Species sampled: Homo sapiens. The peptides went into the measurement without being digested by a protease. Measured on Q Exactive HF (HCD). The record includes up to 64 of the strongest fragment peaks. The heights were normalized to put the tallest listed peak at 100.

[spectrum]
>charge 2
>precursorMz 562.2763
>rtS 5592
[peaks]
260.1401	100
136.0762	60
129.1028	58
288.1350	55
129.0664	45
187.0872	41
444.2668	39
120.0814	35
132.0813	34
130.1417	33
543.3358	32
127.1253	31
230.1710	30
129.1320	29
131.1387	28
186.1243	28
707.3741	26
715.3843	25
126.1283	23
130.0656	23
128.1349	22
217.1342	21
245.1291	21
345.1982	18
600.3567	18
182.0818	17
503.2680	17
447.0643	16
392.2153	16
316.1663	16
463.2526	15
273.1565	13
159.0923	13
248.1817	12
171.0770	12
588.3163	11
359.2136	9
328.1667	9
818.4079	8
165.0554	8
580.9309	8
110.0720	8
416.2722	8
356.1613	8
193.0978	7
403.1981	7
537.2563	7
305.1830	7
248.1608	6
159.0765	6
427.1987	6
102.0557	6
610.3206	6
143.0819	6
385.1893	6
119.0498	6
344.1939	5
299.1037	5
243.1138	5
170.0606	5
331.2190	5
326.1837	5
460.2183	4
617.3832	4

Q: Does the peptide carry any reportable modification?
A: No modification to report.

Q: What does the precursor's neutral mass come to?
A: By the relation M = (m/z − 1.00728) × 2, M is 1122.538 Da.

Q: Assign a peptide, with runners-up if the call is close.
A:
- TWEPFASGKT [99%]

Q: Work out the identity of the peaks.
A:
* 102.06 = y1-H2O
* 120.08 = imm F
* 159.09 = imm W
* 248.16 = y2
* 260.14 = a2
* 273.16 = internal-SGK
* 288.14 = b2
* 305.18 = y3
* 316.17 = internal-PFA
* 344.19 = internal-ASGK
* 392.22 = y4
* 403.20 = internal-PFAS
* 460.22 = internal-PFASG
* 463.25 = y5
* 588.32 = internal-PFASGK
* 610.32 = y6
* 707.37 = y7
* 818.41 = y8-H2O

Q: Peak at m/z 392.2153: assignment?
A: m/z 392.2153 represents y4, namely the last 4 residues (SGKT), charge 1+.